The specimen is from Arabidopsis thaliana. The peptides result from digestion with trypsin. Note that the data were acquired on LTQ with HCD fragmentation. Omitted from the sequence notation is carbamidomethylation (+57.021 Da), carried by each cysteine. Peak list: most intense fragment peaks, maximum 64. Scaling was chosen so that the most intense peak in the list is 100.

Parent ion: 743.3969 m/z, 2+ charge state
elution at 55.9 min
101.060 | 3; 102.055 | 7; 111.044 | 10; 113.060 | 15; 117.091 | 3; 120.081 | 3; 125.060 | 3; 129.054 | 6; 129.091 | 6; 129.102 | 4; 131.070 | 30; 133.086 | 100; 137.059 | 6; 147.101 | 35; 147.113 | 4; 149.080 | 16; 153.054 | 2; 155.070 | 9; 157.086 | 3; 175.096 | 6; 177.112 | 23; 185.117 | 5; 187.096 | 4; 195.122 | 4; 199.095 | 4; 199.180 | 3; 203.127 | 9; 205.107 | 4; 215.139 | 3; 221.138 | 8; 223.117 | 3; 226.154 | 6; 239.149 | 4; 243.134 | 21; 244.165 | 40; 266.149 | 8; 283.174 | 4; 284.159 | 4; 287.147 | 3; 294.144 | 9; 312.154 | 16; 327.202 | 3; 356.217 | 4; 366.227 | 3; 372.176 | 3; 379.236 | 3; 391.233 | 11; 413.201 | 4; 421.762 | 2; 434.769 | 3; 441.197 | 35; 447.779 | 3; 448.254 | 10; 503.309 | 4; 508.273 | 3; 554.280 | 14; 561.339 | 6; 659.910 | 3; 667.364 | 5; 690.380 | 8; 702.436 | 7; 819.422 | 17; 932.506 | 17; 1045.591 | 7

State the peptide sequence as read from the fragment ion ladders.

Neutral precursor mass: 1484.779 Da, from m/z 743.3969 at charge 2+.

For the y series, read from the C-terminus and start from water plus a proton (19.018):
y1 147.113: +128.095 = K
y2 244.165: +97.052 = P
y3 391.233: +147.068 = F
y4 448.254: +57.021 = G
y5 561.339: +113.085 = L/I
y6 690.380: +129.041 = E
y7 819.422: +129.042 = E
y8 932.506: +113.084 = L/I
y9 1045.591: +113.085 = L/I
MH+ exceeds the last y ion by 440.20, corresponding to a gap, not read here

Reading from the N-terminal end, the b series starts at a proton (1.007):
b(n) 312.154: +311.147 = a gap, not read here
b(n) 441.197: +129.043 = E
b(n) 554.280: +113.083 = L/I
b(n) 667.364: +113.084 = L/I

These singly charged ions give only part of the sequence: [311.147]ELLEELGFPK. L = Leu or Ile.

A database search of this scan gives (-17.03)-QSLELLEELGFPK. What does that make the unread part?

311.147: (-17.03)-QSL, 311.148 by calculation
The whole peptide comes to 1484.776 Da, against 1484.779 measured.

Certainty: 0.99
Fragment assignments: 147.11 (y1), 244.17 (y2), 391.23 (y3), 448.25 (y4), 561.34 (y5), 690.38 (y6), 819.42 (y7), 932.51 (y8), 1045.59 (y9), 312.15 (b3), 441.20 (b4), 554.28 (b5), 667.36 (b6), 129.10 (y1-H2O), 226.15 (y2-H2O), 294.14 (b3-H2O), 284.16 (a3), 413.20 (a4), 356.22 (int LEL), 372.18 (int LEE), 102.06 (immonium E), 120.08 (immonium F)